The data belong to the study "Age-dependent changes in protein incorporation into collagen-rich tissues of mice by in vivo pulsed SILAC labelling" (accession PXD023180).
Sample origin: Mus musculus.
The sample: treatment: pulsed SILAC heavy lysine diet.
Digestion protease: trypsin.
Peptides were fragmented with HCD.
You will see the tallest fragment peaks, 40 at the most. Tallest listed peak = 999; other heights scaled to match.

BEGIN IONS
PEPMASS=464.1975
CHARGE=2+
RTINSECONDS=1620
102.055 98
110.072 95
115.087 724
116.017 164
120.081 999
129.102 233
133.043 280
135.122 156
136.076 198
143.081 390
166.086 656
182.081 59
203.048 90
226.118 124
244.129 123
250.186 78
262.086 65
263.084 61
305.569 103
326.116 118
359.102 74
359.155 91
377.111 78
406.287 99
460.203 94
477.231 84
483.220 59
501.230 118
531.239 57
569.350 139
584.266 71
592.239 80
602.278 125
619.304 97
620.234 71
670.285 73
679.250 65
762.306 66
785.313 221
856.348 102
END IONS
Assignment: AADKDTC(cam)F
Confidence in the match: 99%
Formula: C38H58N10O15S
Monoisotopic mass: 926.3804 Da
Explained intensity: 68%
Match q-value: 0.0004
Measured neutral mass: 926.380 Da
Peaks accounted for: a2 at 115.087; imm. F at 120.081; imm. C(cam) at 133.043; b2 at 143.081; y1 at 166.086; DK internal at 244.129; TC(cam) internal at 262.086; y2 at 326.116; DTC(cam)-H2O internal at 359.102; DKD internal at 359.155; DTC(cam) internal at 377.111; DKDT internal at 460.203; b5-H2O at 483.220; b5 at 501.230; b6-H2O at 584.266; b6 at 602.278; y5 at 670.285; b7 at 762.306; y6 at 785.313; y7 at 856.348